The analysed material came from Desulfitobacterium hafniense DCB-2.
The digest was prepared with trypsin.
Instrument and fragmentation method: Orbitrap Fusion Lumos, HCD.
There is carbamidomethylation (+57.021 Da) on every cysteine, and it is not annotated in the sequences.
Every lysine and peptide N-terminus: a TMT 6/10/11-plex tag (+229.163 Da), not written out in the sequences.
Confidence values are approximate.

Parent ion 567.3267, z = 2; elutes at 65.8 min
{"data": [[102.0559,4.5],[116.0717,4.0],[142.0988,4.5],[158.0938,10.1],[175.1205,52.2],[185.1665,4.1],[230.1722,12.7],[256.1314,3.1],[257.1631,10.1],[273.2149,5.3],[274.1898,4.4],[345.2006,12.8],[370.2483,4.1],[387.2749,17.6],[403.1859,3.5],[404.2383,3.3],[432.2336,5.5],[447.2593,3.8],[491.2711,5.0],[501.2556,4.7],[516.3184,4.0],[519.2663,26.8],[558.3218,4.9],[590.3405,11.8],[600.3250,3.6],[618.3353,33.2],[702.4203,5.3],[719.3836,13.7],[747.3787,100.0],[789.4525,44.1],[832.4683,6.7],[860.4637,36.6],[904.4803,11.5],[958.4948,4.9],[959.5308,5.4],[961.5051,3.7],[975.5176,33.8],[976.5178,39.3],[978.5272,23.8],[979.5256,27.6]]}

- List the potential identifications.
  DSSVELVR (confidence 0.99)

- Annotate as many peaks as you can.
  102.06 is imm(E), 158.09 is y1-NH3, 175.12 is y1, 230.17 is whole tag, 257.16 is y2-NH3, 274.19 is y2, 345.20 is b1, 370.25 is y3-NH3, 387.27 is y3, 403.19 is internal-SSVE, 404.24 is a2, 432.23 is b2, 491.27 is a3, 501.26 is b3-H2O, 516.32 is y4, 519.27 is b3, 558.32 is prec-H2O++, 590.34 is a4, 600.33 is b4-H2O, 618.34 is b4, 702.42 is y6, 719.38 is a5, 747.38 is b5, 789.45 is y7, 832.47 is a6, 860.46 is b6, 959.53 is b7

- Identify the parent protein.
  Methylated-DNA--protein-cysteine methyltransferase (Dhaf_1333, B8G271), residues 67 to 74.